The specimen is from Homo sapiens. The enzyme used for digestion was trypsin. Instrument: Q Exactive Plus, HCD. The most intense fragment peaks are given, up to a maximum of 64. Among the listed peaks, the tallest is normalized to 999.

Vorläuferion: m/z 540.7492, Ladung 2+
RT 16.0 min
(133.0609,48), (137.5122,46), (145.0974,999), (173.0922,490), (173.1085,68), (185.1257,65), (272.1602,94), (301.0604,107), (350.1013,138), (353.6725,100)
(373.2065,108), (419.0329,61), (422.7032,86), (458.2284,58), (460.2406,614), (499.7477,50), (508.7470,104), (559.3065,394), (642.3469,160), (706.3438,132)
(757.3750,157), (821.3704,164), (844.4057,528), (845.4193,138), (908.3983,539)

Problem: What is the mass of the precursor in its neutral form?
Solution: From (m/z − 1.00728) × 2 we get 1079.484 Da.

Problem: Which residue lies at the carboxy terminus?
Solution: That is arginine (R).

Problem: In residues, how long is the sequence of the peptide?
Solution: Length: 10 residues.

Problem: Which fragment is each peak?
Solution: 185.1257 [y1 +R[+10.0083]], 272.1602 [y2 +S], 373.2065 [y3 +T], 460.2406 [y4 +S], 559.3065 [y5 +V], 706.3438 [y6 +M[+15.9949]], 353.6725 [y6++], 821.3704 [y7 +D], 908.3983 [y8 +S], 173.0922 [b2 +TA], 642.3469 [y6-CH4SO], 757.3750 [y7-CH4SO], 844.4057 [y8-CH4SO], 145.0974 [a2], 508.7470 [p-CH4SO++], 350.1013 [int. SDM[+15.9949]]

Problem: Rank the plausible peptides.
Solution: TASDM[+15.9949]VSTSR[+10.0083]
Estimated probability: 99%

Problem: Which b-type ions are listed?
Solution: b2.

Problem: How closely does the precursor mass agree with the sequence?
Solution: We calculate m/z 540.7469, so the error is +4.2 ppm.

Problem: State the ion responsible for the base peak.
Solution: The ion at m/z 145.0974 is a2, corresponding to the first 2 residues (TA), charge 1+, minus CO.